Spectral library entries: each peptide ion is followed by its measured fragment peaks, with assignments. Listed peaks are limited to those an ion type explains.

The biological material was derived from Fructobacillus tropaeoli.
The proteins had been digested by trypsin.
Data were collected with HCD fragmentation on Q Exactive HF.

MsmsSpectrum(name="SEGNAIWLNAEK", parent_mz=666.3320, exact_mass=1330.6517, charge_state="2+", x=np.array([60.045, 86.097, 87.056, 102.055, 129.102, 147.113, 159.092, 172.072, 186.087, 189.087, 217.082, 243.109, 258.145, 274.103, 276.155, 299.170, 300.170, 347.191, 371.122, 388.145, 414.212, 441.171, 442.157, 459.182, 461.234, 574.317, 760.402]), ab=np.array([26, 39, 8, 12, 13, 13, 18, 12, 14, 100, 83, 22, 10, 15, 15, 9, 15, 20, 18, 9, 9, 10, 23, 19, 43, 33, 34]), annotation=["a1", "immonium L/I", "immonium N", "immonium E", "y1-H2O", "y1", "immonium W", "int GN", "int NA", "a2", "b2", "int GNA", "y2-H2O", "b3", "y2", "int NAI", "int IW", "y3", "b4-NH3", "b4", "int WLN", "b5-H2O", "b5-NH3", "b5", "y4", "y5", "y6"])
Estimated probability: 99%